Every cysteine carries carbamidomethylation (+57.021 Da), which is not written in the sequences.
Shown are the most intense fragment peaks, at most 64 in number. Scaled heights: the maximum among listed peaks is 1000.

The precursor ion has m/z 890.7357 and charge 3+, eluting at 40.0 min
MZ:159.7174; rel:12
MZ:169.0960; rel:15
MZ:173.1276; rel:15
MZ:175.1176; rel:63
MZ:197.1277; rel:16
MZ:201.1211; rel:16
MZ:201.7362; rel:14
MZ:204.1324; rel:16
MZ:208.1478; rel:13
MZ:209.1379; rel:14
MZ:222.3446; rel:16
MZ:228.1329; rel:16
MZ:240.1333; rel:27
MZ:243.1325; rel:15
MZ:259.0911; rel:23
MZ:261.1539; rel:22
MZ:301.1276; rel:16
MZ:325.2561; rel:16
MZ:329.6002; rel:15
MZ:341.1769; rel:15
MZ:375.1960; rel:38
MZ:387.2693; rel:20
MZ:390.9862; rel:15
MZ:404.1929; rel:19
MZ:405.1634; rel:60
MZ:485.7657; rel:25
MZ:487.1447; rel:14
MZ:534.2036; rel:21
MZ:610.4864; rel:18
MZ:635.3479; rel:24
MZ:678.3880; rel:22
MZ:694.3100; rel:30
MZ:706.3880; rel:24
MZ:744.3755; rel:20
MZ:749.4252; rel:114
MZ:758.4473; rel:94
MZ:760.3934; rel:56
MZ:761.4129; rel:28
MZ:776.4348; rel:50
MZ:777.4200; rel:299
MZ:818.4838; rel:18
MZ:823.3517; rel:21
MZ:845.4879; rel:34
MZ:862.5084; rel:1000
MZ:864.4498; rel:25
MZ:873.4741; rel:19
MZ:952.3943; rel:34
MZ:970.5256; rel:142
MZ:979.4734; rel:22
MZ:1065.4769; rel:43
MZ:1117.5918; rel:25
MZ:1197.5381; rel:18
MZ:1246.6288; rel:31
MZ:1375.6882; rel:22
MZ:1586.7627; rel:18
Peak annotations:
175.1176,y1
375.1960,y3
694.3100,y6
823.3517,y7
952.3943,y8
1065.4769,y9
Ranked matches:
1. MNQDYIKPDNWSIIEEGFDAER (probable, 90%)
Formula: C117H172N30O40S; Mass error: -8.0 ppm; Explained intensity: 8%; Bond coverage: 6 of 21; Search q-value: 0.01; From protein: Candidate maltose phosphorylase Glycoside hydrolase family 65 (Fjoh_1401, A5FK38); Protein positions: 1-22; Taxon: Flavobacterium johnsoniae; Order taken from the database: M1-I13, G17-D19, A20-E21

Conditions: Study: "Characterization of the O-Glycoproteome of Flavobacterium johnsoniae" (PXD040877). The material is from Flavobacterium johnsoniae UW101. Sample conditions: strain: UW101; material: soluble fraction; extract: SDS-PAGE gel bands, trypsin digest. Proteins were cut into peptides with trypsin. The mass spectrometer was Orbitrap Fusion Lumos.